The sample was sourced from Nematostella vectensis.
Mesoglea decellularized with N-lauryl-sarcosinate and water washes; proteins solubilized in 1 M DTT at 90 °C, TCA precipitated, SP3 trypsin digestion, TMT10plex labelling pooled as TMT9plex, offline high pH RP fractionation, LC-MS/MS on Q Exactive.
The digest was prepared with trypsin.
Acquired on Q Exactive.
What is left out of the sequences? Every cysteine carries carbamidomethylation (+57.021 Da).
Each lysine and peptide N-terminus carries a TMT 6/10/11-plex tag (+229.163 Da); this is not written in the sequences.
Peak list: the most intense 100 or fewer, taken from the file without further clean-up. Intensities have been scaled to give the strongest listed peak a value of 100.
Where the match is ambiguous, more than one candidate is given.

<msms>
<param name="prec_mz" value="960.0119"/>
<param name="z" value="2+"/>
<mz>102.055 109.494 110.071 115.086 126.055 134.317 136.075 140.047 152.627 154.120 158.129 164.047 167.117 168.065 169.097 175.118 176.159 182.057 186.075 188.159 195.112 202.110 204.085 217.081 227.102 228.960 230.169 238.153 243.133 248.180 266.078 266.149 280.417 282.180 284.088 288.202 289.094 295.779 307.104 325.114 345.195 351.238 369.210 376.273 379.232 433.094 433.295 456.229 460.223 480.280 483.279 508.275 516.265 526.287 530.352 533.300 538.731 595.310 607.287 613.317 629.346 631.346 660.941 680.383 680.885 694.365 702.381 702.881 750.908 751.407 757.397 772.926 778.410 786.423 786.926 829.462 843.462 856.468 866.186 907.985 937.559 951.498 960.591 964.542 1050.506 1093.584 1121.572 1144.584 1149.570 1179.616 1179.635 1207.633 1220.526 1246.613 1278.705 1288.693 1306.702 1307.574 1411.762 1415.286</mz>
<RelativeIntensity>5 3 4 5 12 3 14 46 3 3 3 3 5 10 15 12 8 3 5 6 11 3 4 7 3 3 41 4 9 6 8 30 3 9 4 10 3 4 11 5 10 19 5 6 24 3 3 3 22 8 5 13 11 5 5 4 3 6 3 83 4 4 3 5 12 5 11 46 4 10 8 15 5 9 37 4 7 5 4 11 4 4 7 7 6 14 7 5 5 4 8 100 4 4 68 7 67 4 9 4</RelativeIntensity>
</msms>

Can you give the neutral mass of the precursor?
1918.009 Da, calculated as (m/z − 1.00728) × 2.

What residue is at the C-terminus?
Serine (S)

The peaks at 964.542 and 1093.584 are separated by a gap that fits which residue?
Here the gap is 129.042, a match for glutamate (E) with its residue mass of 129.043.

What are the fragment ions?
1207.633 is b6; 613.317 is y6; 1278.705 is a7; 1306.702 is b7; 230.169 is cleaved tag; 266.149 is internal-PPA; 379.232 is internal-PPAI; 460.223 is b2; 1093.584 is b5; 508.275 is internal-PPAIE; 516.265 is y5; 702.381 is b8(2+); 345.195 is b1; 786.423 is b10(2+); 282.180 is internal-PAI; 1179.635 is a6; 217.081 is y2-H2O; 1288.693 is b7-H2O; 964.542 is b4; 595.310 is y6-H2O; 102.055 is imm. E; 951.498 is precursor-NH3(2+); 750.908 is b9(2+); 607.287 is b3

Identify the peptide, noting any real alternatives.
DDFKENVPPAIES
P(correct): 99%

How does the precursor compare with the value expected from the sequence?
A theoretical m/z of 960.0118 puts the error at +0.2 ppm.

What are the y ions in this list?
y5 and y6.